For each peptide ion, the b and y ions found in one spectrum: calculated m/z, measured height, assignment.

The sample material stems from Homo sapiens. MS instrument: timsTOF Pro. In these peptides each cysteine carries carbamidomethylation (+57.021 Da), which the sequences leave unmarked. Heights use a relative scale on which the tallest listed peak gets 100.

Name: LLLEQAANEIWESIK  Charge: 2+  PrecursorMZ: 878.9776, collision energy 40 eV
227.175	42	b2
347.229	46	y3
469.302	76	b4
476.271	65	y4
597.361	100	b5
662.351	74	y5
668.398	70	b6
739.435	37	b7
775.435	17	y6
1018.520	7	y8
1089.557	40	y9
1095.604	24	b10
1160.595	69	y10
1288.653	7	y11
1410.726	44	b12
1417.696	29	y12
1530.780	39	y13

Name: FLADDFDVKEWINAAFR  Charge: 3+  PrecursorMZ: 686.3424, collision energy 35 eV
464.262	41	y4
567.806	37	y9++
578.305	100	y5
674.854	90	y11++
691.389	66	y6
748.388	85	y12++
805.902	66	y13++
863.415	98	y14++
877.468	24	y7
898.934	69	y15++
955.476	73	y16++
1006.510	65	y8
1134.605	65	y9
1233.674	34	y10

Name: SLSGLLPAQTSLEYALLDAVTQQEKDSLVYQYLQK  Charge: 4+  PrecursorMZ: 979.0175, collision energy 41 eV
458.261	65	b5
551.319	90	y4
571.345	60	b6
668.398	54	b7
679.377	28	y5
739.435	57	b8
757.398	94	y12++
842.441	70	y6
867.493	58	b9
935.981	91	y15++
941.509	33	y7
985.515	45	y16++
1021.034	17	y17++
1078.547	92	y18++
1135.089	100	y19++
1191.631	44	y20++
1227.150	61	y21++
1308.681	72	y22++
1486.777	69	b28++
1531.800	17	b15

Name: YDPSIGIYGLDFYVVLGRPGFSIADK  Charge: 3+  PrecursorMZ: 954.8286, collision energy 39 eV
262.140	48	y2
576.266	60	b5
633.288	59	b6
746.372	44	b7
834.436	43	y8
892.473	36	y16++
909.435	46	b8
949.015	14	y17++
977.525	43	y18++
1059.057	81	y19++
1079.541	21	b10
1115.599	66	y20++
1144.110	100	y21++
1200.652	43	y22++
1244.168	37	y23++
1259.711	26	y12
1292.694	27	y24++

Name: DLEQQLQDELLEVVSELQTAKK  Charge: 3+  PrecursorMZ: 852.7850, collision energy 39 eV
275.208	28	y2
358.161	25	b3
452.759	28	y8++
486.219	43	b4
551.827	45	y10++
575.351	38	y5
614.278	10	b5
672.890	32	y12++
688.435	7	y6
727.362	47	b6
729.432	8	y13++
817.478	28	y7
851.467	23	y15++
855.421	13	b7
904.510	24	y8
915.496	59	y16++
970.448	19	b8
972.038	100	y17++
1003.578	36	y9
1036.068	34	y18++
1099.490	28	b9
1100.097	8	y19++
1102.647	37	y10
1164.618	31	y20++
1344.773	17	y12

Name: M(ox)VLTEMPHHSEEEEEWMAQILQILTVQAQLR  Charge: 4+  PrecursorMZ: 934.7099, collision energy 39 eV
487.299	50	y4
615.357	67	y5
641.896	97	y11++
714.426	8	y6
815.473	90	y7
912.874	88	b15++
928.557	67	y8
1005.914	100	b16++
1041.641	37	y9
1071.434	67	b17++
1092.496	38	b9
1106.953	60	b18++
1170.982	93	b19++
1395.868	58	y12

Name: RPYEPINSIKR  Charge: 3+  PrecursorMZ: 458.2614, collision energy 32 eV
254.161	82	b2
303.214	67	y2
416.298	58	y3
417.224	27	b3
503.330	28	y4
546.267	100	b4
560.311	42	y9++
617.373	67	y5
643.320	46	b5
730.457	48	y6
756.404	33	b6
827.510	31	y7
870.447	39	b7
957.479	28	b8

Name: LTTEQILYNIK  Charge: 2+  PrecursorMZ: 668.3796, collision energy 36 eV
374.240	56	y3
537.303	68	y4
573.288	33	b5
650.387	49	y5
686.372	100	b6
763.471	67	y6
799.456	95	b7
891.530	57	y7
1020.572	65	y8
1121.620	41	y9
1222.668	61	y10

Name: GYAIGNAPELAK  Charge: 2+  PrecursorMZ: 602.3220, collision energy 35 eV
331.234	100	y3
405.213	68	b4
557.329	83	y5
628.366	72	y6
742.409	52	y7
799.431	89	y8
912.515	27	y9
983.552	35	y10

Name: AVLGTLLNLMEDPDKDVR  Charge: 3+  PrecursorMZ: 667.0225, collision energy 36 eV
274.187	83	y2
517.309	43	y4
609.295	48	y10++
666.317	76	y11++
722.859	52	y12++
729.389	100	y6
829.925	34	y14++
973.458	30	y8
1104.499	36	y9
1217.583	49	y10
1331.626	27	y11

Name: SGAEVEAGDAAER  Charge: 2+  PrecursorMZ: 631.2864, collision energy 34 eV
216.098	38	b3
304.162	39	y2
345.140	77	b4
446.236	25	y4
561.263	29	y5
573.251	30	b6
618.284	71	y6
689.321	24	y7
818.364	100	y8
887.374	11	b10
917.432	33	y9
1046.475	54	y10

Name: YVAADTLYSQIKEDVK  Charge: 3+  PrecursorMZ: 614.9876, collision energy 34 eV
334.176	86	b3
490.251	25	y4
555.295	100	y9++
611.838	7	y10++
618.346	43	y5
731.430	60	y6
755.393	83	y13++
790.912	51	y14++
840.446	61	y15++
946.520	25	y8
1109.584	6	y9
1222.668	16	y10
1323.715	35	y11